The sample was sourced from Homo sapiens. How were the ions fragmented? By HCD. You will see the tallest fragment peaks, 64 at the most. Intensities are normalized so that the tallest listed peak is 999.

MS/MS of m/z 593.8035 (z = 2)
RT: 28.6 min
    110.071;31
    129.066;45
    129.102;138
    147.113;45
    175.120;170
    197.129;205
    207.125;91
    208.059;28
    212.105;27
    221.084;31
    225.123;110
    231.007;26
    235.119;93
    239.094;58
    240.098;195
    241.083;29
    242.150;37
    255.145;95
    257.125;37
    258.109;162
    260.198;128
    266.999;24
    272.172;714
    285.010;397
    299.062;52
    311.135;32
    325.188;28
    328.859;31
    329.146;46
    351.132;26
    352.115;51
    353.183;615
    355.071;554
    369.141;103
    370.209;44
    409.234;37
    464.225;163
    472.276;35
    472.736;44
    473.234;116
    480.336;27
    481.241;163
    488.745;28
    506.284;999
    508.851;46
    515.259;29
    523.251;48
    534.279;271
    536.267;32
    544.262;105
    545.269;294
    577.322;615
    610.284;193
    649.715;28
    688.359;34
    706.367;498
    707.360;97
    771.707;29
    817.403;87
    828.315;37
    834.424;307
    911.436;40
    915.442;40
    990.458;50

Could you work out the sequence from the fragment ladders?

The precursor ion at m/z 593.8035 carries charge 2+, so its neutral mass is 1185.592 Da.

y-ion series, C-terminus onward, starting at 19.018 (water plus a proton):
y1 175.120: +156.102 = R
y2 272.172: +97.052 = P
y3 409.234: +137.062 = H
y4 506.284: +97.050 = P
y5 577.322: +71.038 = A
y6 706.367: +129.045 = E
y7 834.424: +128.057 = Q
From the last y ion up to MH+: 352.18 = an open gap

For the b series, read from the N-terminus and start from a proton (1.007):
b? 225.123: +224.116 = an open gap
b? 353.183: +128.060 = Q
b? 481.241: +128.058 = Q
b? 610.284: +129.043 = E
b? 915.442: +305.158 = an open gap
From the last b ion to the whole peptide (MH+, less water): 253.15 = possibly P + R (order not shown)

Combined: (224.116 Da)QQEAPHPR. These steps give only the mass of each gap.

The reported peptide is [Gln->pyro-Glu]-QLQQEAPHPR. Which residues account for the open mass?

[Gln->pyro-Glu]-QL weighs 224.116, for the gap of 224.116.
Whole peptide: calculated 1185.589 Da, measured 1185.592.

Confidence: 0.99
Identified fragments:
immonium H 110.071
y1+ 175.120
a2+ 197.129
internal-PH-CO 207.125
b2+ 225.123
internal-PH 235.119
internal-QE-H2O 240.098
internal-LQ 242.150
y2-NH3+ 255.145
internal-QQ 257.125
internal-QE 258.109
y2+ 272.172
internal-QEA-H2O 311.135
a3+ 325.188
internal-QEA 329.146
b3+ 353.183
internal-LQQ 370.209
y3+ 409.234
y8-H2O++ 472.736
y8-NH3++ 473.234
b4+ 481.241
y4+ 506.284
y5+ 577.322
b5+ 610.284
y6-H2O+ 688.359
y6+ 706.367
y7-NH3+ 817.403
y7+ 834.424
b8+ 915.442